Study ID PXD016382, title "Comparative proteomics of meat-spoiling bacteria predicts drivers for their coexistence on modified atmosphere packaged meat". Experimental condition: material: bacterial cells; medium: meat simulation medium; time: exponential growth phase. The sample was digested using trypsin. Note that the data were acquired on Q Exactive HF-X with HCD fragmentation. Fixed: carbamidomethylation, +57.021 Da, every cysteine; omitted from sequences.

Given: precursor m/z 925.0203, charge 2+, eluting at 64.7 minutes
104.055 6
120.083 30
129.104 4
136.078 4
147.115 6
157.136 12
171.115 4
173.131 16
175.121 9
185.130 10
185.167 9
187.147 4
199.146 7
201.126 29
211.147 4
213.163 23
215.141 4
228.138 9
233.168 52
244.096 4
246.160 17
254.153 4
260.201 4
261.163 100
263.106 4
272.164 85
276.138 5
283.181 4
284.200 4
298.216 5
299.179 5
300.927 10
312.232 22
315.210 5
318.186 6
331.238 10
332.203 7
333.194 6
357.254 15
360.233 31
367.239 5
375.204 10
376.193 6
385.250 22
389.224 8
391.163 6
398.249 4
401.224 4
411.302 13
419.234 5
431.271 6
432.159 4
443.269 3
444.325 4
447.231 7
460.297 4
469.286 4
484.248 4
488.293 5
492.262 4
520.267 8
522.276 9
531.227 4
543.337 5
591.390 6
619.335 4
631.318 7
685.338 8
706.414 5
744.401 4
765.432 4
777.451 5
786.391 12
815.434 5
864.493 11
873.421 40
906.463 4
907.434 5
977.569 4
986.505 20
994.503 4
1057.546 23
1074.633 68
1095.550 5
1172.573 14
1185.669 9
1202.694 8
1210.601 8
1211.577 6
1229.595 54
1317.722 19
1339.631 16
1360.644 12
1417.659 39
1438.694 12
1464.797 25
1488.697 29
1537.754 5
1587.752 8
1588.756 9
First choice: SIAIFDQPISADFIALK
Conf.: 99%
Modified residues: none
Mass error: +12.3 ppm
Precursor neutral mass: 1848.026 Da
Annotated peaks: 120.083 is imm. F | 129.104 is y1-H2O | 147.115 is y1 | 173.131 is a2 | 201.126 is b2 | 254.153 is b3-H2O | 260.201 is y2 | 272.164 is b3 | 298.216 is int IAI | 331.238 is y3 | 332.203 is int AIF | 357.254 is a4 | 367.239 is b4-H2O | 376.193 is int IFD | 385.250 is b4 | 391.163 is int FDQ | 444.325 is y4 | 447.231 is int AIFD | 484.248 is int PISAD | 591.390 is y5 | 631.318 is int PISADF | 706.414 is y6 | 777.451 is y7 | 864.493 is y8 | 977.569 is y9 | 1074.633 is y10 | 1185.669 is y11-NH3 | 1202.694 is y11 | 1317.722 is y12 | 1464.797 is y13
Further peaks fit a co-eluting peptide: FLVAGMGDALSTYFEAR (2+), giving 175.121 is y1 | 246.160 is y2 | 261.163 is b2 | 360.233 is b3 | 375.204 is y3 | 431.271 is b4 | 488.293 is b5 | 522.276 is y4 | 619.335 is b6 | 685.338 is y5 | 786.391 is y6 | 873.421 is y7 | 986.505 is y8 | 1057.546 is y9 | 1172.573 is y10 | 1229.595 is y11 | 1360.644 is y12 | 1417.659 is y13 | 1488.697 is y14